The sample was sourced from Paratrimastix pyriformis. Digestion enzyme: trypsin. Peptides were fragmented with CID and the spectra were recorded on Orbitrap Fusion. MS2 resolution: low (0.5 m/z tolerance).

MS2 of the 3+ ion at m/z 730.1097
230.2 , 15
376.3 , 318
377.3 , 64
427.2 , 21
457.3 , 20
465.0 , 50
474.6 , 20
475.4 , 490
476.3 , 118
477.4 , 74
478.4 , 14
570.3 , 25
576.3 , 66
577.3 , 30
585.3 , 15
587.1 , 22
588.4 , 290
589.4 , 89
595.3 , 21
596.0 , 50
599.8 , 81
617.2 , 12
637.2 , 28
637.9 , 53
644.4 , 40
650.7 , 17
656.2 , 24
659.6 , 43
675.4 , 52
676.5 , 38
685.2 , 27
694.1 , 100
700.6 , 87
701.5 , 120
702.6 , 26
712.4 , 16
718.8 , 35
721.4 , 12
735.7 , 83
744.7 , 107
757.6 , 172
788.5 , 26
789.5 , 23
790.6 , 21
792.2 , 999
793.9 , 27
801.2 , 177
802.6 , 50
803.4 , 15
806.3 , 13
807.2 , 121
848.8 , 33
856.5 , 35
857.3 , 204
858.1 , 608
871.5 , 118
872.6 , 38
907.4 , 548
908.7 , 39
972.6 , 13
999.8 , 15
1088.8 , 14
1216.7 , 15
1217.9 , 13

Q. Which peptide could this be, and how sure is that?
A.
* [TMT6plex]-QGGLAGSAPTFGLTILVK[TMT6plex], 0.99

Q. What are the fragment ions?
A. 376.3 -> y1 | 377.3 -> y1+i | 457.3 -> y2-H2O | 475.4 -> y2 | 476.3 -> y2+i | 570.3 -> y3-H2O | 585.3 -> b4 | 588.4 -> y3 | 589.4 -> y3+i | 599.8 -> b11-H2O^2 | 659.6 -> y10^2 | 694.1 -> b13^2 | 701.5 -> y4 | 702.6 -> y4+i | 744.7 -> b14^2 | 792.2 -> b15-H2O^2 | 801.2 -> b15^2 | 857.3 -> b16^2 | 871.5 -> b8 | 872.6 -> b8+i | 907.4 -> b17^2 | 1216.7 -> b11 | 1217.9 -> b11+i

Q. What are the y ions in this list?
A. y1, y2, y3, y4 and y10.